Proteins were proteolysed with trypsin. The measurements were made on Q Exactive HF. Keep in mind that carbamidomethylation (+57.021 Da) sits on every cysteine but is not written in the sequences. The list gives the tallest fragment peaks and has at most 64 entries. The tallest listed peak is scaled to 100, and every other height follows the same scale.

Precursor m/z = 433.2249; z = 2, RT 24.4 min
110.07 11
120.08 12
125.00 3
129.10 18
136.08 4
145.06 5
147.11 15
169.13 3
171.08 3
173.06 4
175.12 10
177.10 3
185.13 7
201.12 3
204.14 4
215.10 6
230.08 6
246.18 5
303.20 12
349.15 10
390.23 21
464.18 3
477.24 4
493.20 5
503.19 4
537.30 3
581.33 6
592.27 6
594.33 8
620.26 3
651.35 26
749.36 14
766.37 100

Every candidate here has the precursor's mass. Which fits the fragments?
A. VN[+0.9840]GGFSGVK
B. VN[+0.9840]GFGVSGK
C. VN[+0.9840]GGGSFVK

Option A, VN[+0.9840]GGFSGVK. Ion types: b and y; matched: 10 for A, 7 for B and 8 for C.

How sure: 99%
Annotation: 147.11 (y1 +K), 246.18 (y2 +V), 303.20 (y3 +G), 390.23 (y4 +S), 537.30 (y5 +F), 594.33 (y6 +G), 651.35 (y7 +G), 766.37 (y8 +N[+0.9840]), 215.10 (b2 +VN[+0.9840]), 620.26 (b7), 129.10 (y1-H2O), 592.27 (a7), 145.06 (internal-SG), 173.06 (internal-N[+0.9840]G), 230.08 (internal-N[+0.9840]GG), 349.15 (internal-GGFS), 120.08 (immonium F)